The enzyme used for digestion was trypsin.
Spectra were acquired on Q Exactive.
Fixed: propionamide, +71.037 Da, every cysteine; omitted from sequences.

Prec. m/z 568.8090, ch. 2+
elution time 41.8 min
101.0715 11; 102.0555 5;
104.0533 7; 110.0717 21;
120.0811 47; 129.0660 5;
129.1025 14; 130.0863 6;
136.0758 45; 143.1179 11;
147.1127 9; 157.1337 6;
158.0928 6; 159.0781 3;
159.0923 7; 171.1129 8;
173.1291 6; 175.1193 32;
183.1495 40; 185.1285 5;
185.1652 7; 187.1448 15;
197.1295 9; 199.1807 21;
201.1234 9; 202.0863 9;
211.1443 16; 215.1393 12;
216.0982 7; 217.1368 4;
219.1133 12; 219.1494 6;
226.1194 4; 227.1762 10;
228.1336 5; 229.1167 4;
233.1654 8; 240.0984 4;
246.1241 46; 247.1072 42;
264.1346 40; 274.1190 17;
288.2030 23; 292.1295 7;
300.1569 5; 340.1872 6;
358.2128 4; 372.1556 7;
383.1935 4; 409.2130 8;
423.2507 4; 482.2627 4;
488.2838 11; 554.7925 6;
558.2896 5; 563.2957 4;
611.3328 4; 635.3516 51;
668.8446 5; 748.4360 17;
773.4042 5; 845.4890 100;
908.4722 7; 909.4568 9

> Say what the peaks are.
a1 = 101.07, Imm-E = 102.06, Imm-F = 120.08, Imm-Y = 136.08, y1-NH3 = 158.09, y1 = 175.12, internal-PI-CO = 183.15, internal-PI = 211.14, internal-FA = 219.11, a2 = 264.13, b2-H2O = 274.12, y2 = 288.20, b2 = 292.13, internal-PIF = 358.21, b3-NH3 = 372.16, y7²⁺ = 423.25, y4 = 488.28, internal-PIFAE = 558.29, y5 = 635.35, y6 = 748.44, y7 = 845.49

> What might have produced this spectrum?
QYPIFAEIR [99%]

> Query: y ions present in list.
y1, y2, y4, y5, y6 and y7.

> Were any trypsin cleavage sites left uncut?
The peptide contains none.

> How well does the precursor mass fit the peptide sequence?
Taking 568.8086 as the calculated m/z, the error equals +0.7 ppm.

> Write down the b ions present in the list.
b2.